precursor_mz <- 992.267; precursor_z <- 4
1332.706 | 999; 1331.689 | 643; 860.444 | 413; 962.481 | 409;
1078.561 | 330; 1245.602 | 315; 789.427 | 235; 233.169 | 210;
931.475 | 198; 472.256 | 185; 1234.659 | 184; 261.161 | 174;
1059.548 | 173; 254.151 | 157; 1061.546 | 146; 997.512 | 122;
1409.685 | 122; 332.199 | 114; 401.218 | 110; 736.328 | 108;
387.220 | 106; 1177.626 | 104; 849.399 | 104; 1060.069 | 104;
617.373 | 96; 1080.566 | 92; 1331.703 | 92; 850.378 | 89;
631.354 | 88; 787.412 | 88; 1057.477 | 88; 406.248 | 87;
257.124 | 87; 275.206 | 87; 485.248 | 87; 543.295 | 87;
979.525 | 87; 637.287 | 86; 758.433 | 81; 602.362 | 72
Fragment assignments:
275.206: y2 +KK
617.373: y5 +VQD
860.444: y8 +AGD
931.475: y9 +A
1078.561: y10 +F
1177.626: y11 +V
1234.659: y12 +G
1331.689: y13 +P
261.161: b2 +FL
332.199: b3 +A
758.433: b7
1245.602: b12
1061.546: y10-NH3
233.169: a2
254.151: int(PGV)
257.124: int(AGQ)
401.218: int(PGVF)
472.256: int(PGVFA)
543.295: int(PGVFAA)
Proposed peptide: FLAGQLQLDSDGYVLTKPGTTQTSIPGVFAAGDVQDKK
ID confidence: strong
Mods: none | Molecular formula: C177H281N45O58 | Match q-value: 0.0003 | From protein: Thioredoxin reductase (E5676_scaffold139G00110, A0A5D3CMC1) | Protein's organism: Cucumis melo | Order not shown by the fragments: F1-L2, G4-Q7, L8-G12, Y13-I25, A31-D33, V34-D36

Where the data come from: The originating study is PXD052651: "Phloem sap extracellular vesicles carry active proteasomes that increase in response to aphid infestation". The sample derives from Cucumis melo var. momordica. Proteolysis was carried out with trypsin. The instrument used was TripleTOF 5600.